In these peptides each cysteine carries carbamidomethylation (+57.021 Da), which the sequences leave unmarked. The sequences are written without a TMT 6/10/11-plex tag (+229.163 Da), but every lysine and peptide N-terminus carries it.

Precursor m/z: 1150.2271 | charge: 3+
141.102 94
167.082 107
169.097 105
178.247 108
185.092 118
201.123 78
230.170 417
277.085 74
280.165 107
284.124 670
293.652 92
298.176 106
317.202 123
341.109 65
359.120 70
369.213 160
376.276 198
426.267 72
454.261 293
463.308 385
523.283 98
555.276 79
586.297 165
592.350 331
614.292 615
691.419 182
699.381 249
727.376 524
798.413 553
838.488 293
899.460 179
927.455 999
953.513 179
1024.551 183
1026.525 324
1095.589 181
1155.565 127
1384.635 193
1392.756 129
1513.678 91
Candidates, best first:
1. SHCIAEVENDEM[Oxidation]PADLPSLAADFVESK: near certain
Mods: oxidation on M12
Precursor mass error: +0.4 ppm
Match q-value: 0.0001
Organism: Homo sapiens
Measured neutral mass: 3447.659 Da
Order not fixed by the main ion series: N9-D10, M12-L16, P17-L19
Peak annotations: 141.102 = internal PA-CO, 167.082 = internal PS-H2O, 169.097 = internal PA, 185.092 = internal PS, 201.123 = internal SL, 230.170 = cleaved tag, 277.085 = internal EM[Oxidation], 280.165 = internal LPS-H2O, 284.124 = internal PAD, 298.176 = internal LPS, 317.202 = b1, 341.109 = internal END-H2O, 359.120 = internal END, 369.213 = internal PSLA, 376.276 = y1, 426.267 = a2, 454.261 = b2, 463.308 = y2, 555.276 = internal PSLAAD, 586.297 = a3, 592.350 = y3, 614.292 = b3, 691.419 = y4, 699.381 = a4, 727.376 = b4, 798.413 = b5, 838.488 = y5, 899.460 = a6, 927.455 = b6, 953.513 = y6, 1024.551 = y7, 1026.525 = b7, 1095.589 = y8, 1155.565 = b8, 1384.635 = b10, 1392.756 = y11, 1513.678 = b11

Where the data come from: The material is from Homo sapiens. Sample details: material: secretome (cell culture supernatant). The digest was prepared with trypsin. Instrument used: Q Exactive.